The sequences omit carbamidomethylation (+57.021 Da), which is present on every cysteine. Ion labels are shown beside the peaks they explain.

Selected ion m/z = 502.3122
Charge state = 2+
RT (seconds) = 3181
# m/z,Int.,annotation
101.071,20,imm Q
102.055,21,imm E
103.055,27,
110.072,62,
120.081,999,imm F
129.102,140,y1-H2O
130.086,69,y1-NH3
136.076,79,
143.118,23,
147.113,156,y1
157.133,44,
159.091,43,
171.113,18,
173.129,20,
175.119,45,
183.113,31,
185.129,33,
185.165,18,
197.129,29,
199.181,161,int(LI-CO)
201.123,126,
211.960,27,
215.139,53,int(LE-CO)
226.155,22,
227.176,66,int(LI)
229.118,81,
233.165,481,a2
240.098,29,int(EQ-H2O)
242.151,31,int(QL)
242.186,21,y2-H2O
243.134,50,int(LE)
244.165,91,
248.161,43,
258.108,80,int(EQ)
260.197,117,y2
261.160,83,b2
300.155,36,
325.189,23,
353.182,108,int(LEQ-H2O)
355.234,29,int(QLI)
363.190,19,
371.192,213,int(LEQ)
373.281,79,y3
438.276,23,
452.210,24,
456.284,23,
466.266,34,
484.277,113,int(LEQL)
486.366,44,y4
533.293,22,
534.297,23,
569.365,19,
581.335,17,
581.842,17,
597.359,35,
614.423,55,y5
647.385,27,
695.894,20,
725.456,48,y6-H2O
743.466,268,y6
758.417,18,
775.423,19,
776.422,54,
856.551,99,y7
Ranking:
- FLEQLILK | 99%
PTMs: none | Chemical formula: C49H82N10O12 | Error: -1.5 ppm | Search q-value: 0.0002 | Protein: 60S ribosomal export protein NMD3 (NMD3, P38861) | Precursor neutral mass: 1002.610 Da | Residues the ladder does not order: none

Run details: Origin (species): Saccharomyces cerevisiae. Conditions of this sample: material: affinity-purified protein complexes from cell lysate; medium: YPD rich medium; time: grown to OD600 1.0; extract: anti-FLAG or IgG bead affinity purification, on-bead trypsin digest. Proteins were digested with trypsin. These are HCD spectra acquired on Q Exactive HF.